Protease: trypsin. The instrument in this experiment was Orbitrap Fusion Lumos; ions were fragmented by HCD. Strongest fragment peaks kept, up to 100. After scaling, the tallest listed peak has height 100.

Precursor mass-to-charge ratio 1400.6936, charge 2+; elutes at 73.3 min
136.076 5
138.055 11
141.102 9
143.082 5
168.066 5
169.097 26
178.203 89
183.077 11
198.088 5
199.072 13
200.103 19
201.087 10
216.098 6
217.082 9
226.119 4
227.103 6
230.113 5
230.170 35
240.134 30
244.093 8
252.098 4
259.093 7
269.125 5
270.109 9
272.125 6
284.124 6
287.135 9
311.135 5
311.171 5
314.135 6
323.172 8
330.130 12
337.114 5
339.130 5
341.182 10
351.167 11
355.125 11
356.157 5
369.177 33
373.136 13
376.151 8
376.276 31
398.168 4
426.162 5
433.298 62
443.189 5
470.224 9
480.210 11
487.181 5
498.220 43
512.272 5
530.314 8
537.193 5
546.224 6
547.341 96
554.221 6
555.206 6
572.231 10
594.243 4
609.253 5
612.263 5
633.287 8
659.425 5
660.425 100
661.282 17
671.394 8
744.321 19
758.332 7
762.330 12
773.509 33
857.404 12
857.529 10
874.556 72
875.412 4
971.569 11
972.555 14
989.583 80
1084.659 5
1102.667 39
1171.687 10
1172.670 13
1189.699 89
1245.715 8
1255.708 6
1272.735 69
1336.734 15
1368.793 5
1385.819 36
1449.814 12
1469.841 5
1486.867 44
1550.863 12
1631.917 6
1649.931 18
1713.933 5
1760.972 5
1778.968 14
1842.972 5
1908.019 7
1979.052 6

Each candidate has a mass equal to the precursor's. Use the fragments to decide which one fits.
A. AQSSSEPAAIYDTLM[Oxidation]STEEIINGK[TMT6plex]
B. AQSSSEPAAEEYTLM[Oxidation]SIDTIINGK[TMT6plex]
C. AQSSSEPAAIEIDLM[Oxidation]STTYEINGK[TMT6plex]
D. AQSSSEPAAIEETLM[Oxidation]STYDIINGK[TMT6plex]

Answer: B

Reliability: almost certain, 99%
Fragment ions:
660.425,y(4)
547.341,y(3)
1189.699,y(9)
989.583,y(7)
874.556,y(6)
1272.735,y(10)-CH4SO
433.298,y(2)
1486.867,y(12)-CH4SO
498.220,internal PAAEE
1102.667,y(8)
1385.819,y(11)-CH4SO
230.170,intact tag
369.177,internal EPAA
773.509,y(5)
376.276,y(1)
240.134,internal PAA
169.097,internal PA
200.103,b(2)
1649.931,y(13)-CH4SO
661.282,internal PAAEEY
1336.734,y(10)
972.555,y(7)-NH3
1778.968,y(14)-CH4SO
1172.670,y(9)-NH3
199.072,internal SE-H2O
1550.863,y(12)
330.130,internal AEE
1449.814,y(11)
971.569,y(7)-H2O
183.077,b(2)-NH3
201.087,internal AE
1171.687,y(9)-H2O
572.231,b(6)-H2O
857.529,y(6)-NH3
270.109,b(3)-NH3
141.102,internal PA-CO
217.082,internal SE
287.135,b(3)
530.314,y(3)-NH3
1908.019,y(15)-CH4SO
259.093,internal EE
758.332,b(8)
227.103,internal EP
314.135,internal SEP
1979.052,y(16)-CH4SO
216.098,internal QS
272.125,internal AAE
143.082,internal AA
1713.933,y(13)
198.088,internal QS-H2O
1842.972,y(14)
1084.659,y(8)-H2O
269.125,b(3)-H2O
356.157,b(4)-H2O
443.189,b(5)-H2O
136.076,Imm-Y